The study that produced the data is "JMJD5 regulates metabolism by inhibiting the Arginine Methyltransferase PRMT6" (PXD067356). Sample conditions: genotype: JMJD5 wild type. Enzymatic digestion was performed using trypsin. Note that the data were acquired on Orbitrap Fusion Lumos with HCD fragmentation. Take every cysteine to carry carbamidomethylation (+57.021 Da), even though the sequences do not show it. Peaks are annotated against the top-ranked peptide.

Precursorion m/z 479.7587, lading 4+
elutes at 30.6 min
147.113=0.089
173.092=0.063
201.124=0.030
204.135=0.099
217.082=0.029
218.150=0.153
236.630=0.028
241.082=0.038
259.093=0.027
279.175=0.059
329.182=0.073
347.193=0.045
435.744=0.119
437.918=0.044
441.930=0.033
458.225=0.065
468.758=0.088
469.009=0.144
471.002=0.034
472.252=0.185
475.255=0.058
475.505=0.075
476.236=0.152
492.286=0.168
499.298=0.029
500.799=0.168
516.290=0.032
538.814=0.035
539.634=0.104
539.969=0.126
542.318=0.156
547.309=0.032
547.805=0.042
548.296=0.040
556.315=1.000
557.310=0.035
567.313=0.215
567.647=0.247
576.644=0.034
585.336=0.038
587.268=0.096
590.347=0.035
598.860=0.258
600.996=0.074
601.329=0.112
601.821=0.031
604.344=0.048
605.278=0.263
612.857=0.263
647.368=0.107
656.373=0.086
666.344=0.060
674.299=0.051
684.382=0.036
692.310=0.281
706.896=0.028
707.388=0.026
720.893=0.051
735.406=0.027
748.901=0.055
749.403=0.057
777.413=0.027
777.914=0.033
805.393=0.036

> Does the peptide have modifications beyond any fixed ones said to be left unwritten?
Negative.

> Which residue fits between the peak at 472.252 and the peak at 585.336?
The gap equals 113.084 and corresponds to leucine or isoleucine (L/I), which has a residue mass of 113.084.

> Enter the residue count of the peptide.
Residues: 16.

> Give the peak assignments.
y1 = 147.113, y2-NH3 = 201.124, internal-SE = 217.082, y2 = 218.150, b4^2 = 236.630, internal-EE-H2O = 241.082, internal-EE = 259.093, y3-H2O = 329.182, y3 = 347.193, b7^2 = 435.744, b11^3 = 437.918, y4-H2O = 458.225, b4 = 472.252, prec-H2O^4 = 475.255, prec-NH3^4 = 475.505, y4 = 476.236, b8^2 = 492.286, b9-H2O^2 = 547.309, b9-NH3^2 = 547.805, b9^2 = 556.315, b5 = 585.336, y5-H2O = 587.268, y10^2 = 601.821, b10-NH3^2 = 604.344, y5 = 605.278, b10^2 = 612.857, b11-H2O^2 = 647.368, b11^2 = 656.373, y11^2 = 666.344, y6-H2O = 674.299, y6 = 692.310, b12^2 = 720.893, y7 = 805.393

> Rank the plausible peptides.
LRSDLERLQLSEEEAK
Posterior probability: 99%